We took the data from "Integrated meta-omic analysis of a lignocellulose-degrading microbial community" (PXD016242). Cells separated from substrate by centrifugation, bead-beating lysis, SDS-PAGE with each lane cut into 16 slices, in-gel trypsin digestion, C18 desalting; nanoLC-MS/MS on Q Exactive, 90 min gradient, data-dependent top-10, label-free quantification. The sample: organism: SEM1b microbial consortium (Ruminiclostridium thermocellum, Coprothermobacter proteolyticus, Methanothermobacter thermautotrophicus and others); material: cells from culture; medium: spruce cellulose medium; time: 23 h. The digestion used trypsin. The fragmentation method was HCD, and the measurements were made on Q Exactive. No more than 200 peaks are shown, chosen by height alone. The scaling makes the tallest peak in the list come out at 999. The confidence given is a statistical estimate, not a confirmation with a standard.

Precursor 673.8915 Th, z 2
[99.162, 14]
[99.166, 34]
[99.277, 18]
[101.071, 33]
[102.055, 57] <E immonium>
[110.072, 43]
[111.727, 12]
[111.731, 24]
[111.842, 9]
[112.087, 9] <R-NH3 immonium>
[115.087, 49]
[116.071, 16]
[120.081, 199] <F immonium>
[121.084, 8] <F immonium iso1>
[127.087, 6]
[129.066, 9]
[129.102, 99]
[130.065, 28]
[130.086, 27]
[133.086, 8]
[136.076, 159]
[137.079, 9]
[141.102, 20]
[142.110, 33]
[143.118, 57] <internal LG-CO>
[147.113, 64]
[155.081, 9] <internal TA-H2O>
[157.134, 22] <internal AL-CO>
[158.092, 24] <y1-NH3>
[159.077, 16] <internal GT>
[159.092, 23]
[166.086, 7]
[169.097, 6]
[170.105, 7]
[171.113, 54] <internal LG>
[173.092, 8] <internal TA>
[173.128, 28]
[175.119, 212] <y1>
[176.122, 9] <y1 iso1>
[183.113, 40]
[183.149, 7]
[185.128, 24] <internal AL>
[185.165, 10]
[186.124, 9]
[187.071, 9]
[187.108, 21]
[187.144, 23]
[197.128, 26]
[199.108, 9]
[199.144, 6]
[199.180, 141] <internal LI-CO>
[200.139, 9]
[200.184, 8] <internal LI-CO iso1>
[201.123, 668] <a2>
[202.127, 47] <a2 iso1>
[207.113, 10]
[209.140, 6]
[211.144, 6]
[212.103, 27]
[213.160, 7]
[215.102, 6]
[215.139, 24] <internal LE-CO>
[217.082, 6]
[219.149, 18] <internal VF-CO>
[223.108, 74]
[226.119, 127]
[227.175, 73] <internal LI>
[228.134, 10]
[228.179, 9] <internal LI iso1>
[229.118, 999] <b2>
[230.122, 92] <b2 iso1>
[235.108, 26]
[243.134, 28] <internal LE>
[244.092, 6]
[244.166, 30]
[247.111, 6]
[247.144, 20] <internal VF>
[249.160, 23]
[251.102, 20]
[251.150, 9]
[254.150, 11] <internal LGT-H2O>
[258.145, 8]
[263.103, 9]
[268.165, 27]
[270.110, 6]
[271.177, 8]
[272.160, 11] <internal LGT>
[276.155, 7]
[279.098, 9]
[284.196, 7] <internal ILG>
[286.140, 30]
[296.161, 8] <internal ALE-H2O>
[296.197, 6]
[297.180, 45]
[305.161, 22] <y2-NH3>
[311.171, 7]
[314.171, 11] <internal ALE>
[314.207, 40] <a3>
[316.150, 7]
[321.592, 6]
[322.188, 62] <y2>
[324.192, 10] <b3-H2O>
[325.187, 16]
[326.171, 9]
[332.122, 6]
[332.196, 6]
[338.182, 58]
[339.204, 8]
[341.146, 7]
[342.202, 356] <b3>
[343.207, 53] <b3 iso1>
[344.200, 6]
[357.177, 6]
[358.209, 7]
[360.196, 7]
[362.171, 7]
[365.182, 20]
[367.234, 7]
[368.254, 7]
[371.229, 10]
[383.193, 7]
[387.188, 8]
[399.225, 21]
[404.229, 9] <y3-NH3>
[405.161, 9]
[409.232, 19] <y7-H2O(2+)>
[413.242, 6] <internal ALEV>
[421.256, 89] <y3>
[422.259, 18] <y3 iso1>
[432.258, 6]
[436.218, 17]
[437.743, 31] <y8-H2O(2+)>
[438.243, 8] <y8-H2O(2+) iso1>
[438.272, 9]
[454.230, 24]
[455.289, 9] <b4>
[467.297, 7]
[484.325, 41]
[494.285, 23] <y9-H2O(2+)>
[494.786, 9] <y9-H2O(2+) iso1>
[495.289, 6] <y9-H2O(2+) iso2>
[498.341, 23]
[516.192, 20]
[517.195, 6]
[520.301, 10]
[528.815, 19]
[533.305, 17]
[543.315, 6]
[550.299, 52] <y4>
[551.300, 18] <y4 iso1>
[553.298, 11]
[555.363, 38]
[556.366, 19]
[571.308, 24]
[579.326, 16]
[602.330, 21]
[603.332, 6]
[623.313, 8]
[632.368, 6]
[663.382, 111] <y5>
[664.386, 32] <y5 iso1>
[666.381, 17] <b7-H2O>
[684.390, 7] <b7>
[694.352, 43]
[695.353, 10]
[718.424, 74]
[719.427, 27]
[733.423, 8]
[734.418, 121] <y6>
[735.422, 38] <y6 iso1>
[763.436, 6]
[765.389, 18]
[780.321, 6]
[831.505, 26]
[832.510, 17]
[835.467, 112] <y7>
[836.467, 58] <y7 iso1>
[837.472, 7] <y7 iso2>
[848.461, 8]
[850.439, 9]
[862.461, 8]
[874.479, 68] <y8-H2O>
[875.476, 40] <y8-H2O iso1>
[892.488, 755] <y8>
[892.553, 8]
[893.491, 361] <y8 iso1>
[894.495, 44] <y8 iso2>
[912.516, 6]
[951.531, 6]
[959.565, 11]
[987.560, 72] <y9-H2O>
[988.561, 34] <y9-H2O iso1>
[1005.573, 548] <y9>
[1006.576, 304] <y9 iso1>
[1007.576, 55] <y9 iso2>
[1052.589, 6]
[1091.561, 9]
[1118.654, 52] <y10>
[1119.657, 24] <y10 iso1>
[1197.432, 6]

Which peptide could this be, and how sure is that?
DLILGTALEVFR
Match confidence: secure
Not ruled out: nothing close

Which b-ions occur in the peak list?
b2, b3, b4 and b7.

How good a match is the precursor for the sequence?
The computed m/z is 673.8876; the error is therefore +5.9 ppm.